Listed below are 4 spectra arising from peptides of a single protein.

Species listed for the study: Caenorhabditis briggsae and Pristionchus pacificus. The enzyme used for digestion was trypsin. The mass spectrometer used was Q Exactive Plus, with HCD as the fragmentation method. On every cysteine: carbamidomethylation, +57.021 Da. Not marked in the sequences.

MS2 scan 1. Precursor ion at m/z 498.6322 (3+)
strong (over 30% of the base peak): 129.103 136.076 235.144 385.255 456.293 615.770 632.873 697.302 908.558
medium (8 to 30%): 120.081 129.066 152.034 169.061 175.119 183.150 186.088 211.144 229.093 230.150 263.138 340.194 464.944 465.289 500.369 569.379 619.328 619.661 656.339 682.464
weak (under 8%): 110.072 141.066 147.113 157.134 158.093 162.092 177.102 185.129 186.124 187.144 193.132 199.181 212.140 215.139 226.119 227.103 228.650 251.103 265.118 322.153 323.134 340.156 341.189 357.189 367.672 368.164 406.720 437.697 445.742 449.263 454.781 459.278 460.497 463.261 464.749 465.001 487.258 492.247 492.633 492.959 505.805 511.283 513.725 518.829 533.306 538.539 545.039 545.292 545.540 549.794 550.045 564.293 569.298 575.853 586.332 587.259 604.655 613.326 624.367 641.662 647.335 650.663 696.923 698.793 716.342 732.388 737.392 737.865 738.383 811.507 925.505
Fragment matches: 175.12 y1 +R, 385.26 y3 +PL, 193.13 y3(2+), 456.29 y4 +A, 228.65 y4(2+), 569.38 y5 +L, 682.46 y6 +L, 811.51 y7 +E, 908.56 y8 +P, 454.78 y8(2+), 518.83 y9(2+) +K, 575.85 y10(2+) +N, 632.87 y11(2+) +N, 696.92 y12(2+) +K, 230.15 b2 +TK, 586.33 b5 +NNK, 406.72 b7(2+) +PE, 925.51 b8 +L, 463.26 b8(2+), 158.09 y1-17, 624.37 y11-17(2+), 212.14 b2-18, 569.30 b5-17, 511.28 b9-17(2+), 492.63 precursor-18(3+), 492.96 precursor-17(3+), 357.19 internal KNN
Peptide: TKNNKPELLAPLR
Estimated confidence: almost certain, 99%
Could also be: none

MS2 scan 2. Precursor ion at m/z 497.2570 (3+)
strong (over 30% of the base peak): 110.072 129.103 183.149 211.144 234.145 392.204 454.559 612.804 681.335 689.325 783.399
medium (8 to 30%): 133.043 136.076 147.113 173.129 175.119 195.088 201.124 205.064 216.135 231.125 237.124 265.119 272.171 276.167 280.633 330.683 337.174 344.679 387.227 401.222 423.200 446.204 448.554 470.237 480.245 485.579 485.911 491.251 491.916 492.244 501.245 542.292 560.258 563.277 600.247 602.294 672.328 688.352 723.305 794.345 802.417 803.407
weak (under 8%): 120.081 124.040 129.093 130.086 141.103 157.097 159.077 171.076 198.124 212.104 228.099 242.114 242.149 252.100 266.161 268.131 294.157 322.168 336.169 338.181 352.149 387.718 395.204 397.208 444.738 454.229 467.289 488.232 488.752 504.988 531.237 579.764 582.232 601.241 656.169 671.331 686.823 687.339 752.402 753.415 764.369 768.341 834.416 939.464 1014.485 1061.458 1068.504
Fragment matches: 175.12 y1 +R, 338.18 y2 +Y, 501.25 y3 +Y, 602.29 y4 +T, 689.33 y5 +S, 802.42 y6 +L, 939.46 y7 +H, 470.24 y7(2+), 1068.50 y8 +E, 612.80 y10(2+) +GV, 681.34 y11(2+) +H, 454.56 y11(3+), 266.16 b2 +KH, 688.35 b6, 344.68 b6(2+), 401.22 b7(2+) +L, 444.74 b8(2+) +S, 672.33 y11-18(2+), 671.33 b6-17, 336.17 b6-17(2+), 491.25 precursor-18(3+), 294.16 internal HGV, 352.15 internal STY, 423.20 internal HGVE, 110.07 immonium H, 136.08 immonium Y
Peptide: KHGVEHLSTYYR
Estimated confidence: almost certain, 99%
Could also be: none

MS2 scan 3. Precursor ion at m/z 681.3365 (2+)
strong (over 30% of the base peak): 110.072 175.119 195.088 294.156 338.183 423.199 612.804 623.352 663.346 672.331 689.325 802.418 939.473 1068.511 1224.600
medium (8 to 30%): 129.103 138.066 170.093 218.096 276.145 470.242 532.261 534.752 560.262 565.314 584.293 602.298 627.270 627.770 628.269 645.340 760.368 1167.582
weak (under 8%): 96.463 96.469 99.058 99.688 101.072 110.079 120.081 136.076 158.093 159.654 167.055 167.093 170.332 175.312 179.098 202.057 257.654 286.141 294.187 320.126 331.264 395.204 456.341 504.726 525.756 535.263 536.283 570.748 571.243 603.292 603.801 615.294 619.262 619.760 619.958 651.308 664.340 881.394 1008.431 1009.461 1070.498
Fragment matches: 175.12 y1 +R, 338.18 y2 +Y, 602.30 y4 +TY, 689.33 y5 +S, 802.42 y6 +L, 939.47 y7 +H, 470.24 y7(2+), 1068.51 y8 +E, 1167.58 y9 +V, 584.29 y9(2+), 1224.60 y10 +G, 612.80 y10(2+), 195.09 b2 +HG, 294.16 b3 +V, 423.20 b4 +E, 560.26 b5 +H, 760.37 b7 +LS, 158.09 y1-17, 525.76 y8-18(2+), 603.80 y10-18(2+), 276.15 b3-18, 167.09 a2, 395.20 a4, 532.26 a5, 672.33 precursor-18(2+), 286.14 internal GVE, 110.07 immonium H, 136.08 immonium Y
Peptide: HGVEHLSTYYR
Estimated confidence: almost certain, 99%
Could also be: none

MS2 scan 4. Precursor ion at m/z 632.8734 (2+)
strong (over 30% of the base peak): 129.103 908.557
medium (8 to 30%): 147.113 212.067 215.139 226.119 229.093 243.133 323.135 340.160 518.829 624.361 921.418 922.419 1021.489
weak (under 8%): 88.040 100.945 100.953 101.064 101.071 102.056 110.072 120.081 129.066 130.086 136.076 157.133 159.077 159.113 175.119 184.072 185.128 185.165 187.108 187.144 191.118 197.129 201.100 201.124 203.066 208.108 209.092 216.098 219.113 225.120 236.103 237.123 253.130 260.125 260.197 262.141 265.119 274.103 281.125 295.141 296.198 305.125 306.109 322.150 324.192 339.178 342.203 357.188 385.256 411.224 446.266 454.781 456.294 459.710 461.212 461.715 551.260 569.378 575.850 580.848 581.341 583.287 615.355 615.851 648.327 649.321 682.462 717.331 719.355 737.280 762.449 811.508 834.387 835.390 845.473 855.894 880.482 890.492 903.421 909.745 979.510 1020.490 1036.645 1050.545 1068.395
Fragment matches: 175.12 y1 +R, 385.26 y3 +PL, 456.29 y4 +A, 569.38 y5 +L, 682.46 y6 +L, 811.51 y7 +E, 908.56 y8 +P, 454.78 y8(2+), 1036.65 y9 +K, 518.83 y9(2+), 575.85 y10(2+) +N, 229.09 b2 +NN, 357.19 b3 +K, 583.29 b5 +PE, 880.48 b8 +LLA, 446.27 y8-17(2+), 212.07 b2-17, 339.18 b3-18, 340.16 b3-17, 201.10 a2, 624.36 precursor-17(2+), 102.06 immonium E
Peptide: NNKPELLAPLR
Estimated confidence: almost certain, 99%
Could also be: none

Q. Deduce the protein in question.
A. Large ribosomal subunit protein eL21 (WBGene00092054, A0A454XQ55, Pristionchus pacificus).

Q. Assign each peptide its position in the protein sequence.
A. KHGVEHLSTYYR (21-32), HGVEHLSTYYR (22-32), TKNNKPELLAPLR (146-158), NNKPELLAPLR (148-158).

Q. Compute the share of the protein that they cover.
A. 15% of the protein: 25 of 163 residues.